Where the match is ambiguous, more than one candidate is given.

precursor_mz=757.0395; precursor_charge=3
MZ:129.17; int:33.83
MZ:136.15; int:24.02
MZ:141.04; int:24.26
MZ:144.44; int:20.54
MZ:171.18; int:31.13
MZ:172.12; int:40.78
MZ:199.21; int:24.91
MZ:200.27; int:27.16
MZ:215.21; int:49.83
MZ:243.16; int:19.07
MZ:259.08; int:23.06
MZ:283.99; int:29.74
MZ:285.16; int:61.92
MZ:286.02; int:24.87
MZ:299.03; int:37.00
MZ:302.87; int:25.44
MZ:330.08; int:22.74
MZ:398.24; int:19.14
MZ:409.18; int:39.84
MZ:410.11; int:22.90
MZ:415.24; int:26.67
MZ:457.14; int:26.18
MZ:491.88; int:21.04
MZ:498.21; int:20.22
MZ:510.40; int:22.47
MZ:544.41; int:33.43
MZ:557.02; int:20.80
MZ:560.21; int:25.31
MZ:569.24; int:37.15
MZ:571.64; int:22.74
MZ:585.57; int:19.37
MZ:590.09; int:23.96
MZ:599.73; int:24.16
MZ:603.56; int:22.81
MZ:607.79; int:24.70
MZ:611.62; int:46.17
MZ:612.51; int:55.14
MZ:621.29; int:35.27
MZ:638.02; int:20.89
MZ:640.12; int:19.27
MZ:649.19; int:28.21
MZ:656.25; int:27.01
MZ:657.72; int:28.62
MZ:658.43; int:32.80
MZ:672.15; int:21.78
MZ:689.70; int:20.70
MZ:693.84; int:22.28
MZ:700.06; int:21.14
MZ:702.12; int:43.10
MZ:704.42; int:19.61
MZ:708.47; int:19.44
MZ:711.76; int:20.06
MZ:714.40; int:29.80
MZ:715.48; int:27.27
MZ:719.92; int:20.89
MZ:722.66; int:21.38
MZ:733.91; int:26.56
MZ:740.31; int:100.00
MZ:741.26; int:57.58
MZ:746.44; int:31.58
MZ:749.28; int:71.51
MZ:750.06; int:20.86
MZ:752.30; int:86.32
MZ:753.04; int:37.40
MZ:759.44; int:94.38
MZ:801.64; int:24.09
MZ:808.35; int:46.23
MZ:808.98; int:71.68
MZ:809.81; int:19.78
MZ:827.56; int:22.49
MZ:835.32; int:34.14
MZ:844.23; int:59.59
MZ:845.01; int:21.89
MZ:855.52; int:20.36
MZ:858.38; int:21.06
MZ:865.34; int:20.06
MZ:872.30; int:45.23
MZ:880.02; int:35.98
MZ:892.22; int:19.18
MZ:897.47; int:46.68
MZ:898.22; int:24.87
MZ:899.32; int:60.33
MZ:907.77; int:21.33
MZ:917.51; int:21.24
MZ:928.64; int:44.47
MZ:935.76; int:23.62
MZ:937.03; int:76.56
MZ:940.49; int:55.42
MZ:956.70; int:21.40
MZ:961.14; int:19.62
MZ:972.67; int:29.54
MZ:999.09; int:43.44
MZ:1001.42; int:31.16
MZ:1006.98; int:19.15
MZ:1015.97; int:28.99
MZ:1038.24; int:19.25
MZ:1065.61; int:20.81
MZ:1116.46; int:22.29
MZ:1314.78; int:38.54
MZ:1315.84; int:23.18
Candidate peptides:
1. NGIVC[Carbamidomethyl]NANIPTEEVFTTPHR (confidence 90%)
Modifications: carbamidomethylation on C5 | Theoretical neutral mass: 2268.0957 Da | Error: +0.4 ppm | Backbone bonds with an ion: 7 of 19 | Measured neutral mass: 2268.097 Da | Residues whose order the peaks leave open: N1-G2, V4-C5, A7-I9, P10-T16, P18-R20
Fragment assignments: 285.16: b3 | 172.12: b2 | 409.18: y3 | 544.41: b5 | 658.43: b6 | 657.72: y11++ | 510.40: y4

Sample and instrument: This sample is of Methylorubrum extorquens PA1 origin. Sample details: strain: PA1; material: bacterial cells; setting: in planta (Arabidopsis thaliana phyllosphere). Enzymatic digestion was performed using trypsin. Recorded with HCD fragmentation (instrument: Orbitrap Fusion). Fragment masses are of low resolution, good to about 0.5 m/z.